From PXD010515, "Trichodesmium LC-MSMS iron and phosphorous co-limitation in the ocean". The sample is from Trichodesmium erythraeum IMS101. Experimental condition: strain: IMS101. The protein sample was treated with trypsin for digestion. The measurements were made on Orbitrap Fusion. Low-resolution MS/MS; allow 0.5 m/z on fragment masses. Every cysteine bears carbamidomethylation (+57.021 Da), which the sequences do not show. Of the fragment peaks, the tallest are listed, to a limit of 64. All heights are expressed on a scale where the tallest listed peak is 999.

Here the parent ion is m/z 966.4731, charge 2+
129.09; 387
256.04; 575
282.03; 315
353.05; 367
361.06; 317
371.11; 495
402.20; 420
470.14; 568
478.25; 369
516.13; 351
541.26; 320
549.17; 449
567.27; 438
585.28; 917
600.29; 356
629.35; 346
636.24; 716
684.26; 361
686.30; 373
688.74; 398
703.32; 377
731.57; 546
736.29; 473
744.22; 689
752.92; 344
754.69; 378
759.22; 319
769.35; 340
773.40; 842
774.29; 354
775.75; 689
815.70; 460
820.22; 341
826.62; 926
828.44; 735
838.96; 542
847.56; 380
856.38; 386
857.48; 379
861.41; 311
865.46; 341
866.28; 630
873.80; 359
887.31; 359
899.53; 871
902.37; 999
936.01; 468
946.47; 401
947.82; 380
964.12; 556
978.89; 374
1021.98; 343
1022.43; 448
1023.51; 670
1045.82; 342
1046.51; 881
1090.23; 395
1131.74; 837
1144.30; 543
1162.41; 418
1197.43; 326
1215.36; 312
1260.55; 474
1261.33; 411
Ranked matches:
- SDPGTDVDVCLSGNIAIAK, 90%
Modifications: only the fixed ones
Molecular formula: C80H134N22O31S
Precursor mass error: +0.5 ppm
Explained intensity: 15%
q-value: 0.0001
Source protein: 5'-nucleotidase (Tery_1774, Q114P0)
Protein positions: 210-228
Protein's organism: Trichodesmium erythraeum
Stretches of unproven order: S1-D2, P3-V7, D8-V9, C10-L11, N14-I15, A16-K19
Labelled peaks:
- 129.09: y1-H2O
- 282.03: b3-H2O
- 402.20: y4
- 629.35: y6
- 686.30: y7
- 773.40: y8
- 774.29: y8 iso1
- 865.46: y17++
- 1046.51: y10
- 1260.55: y12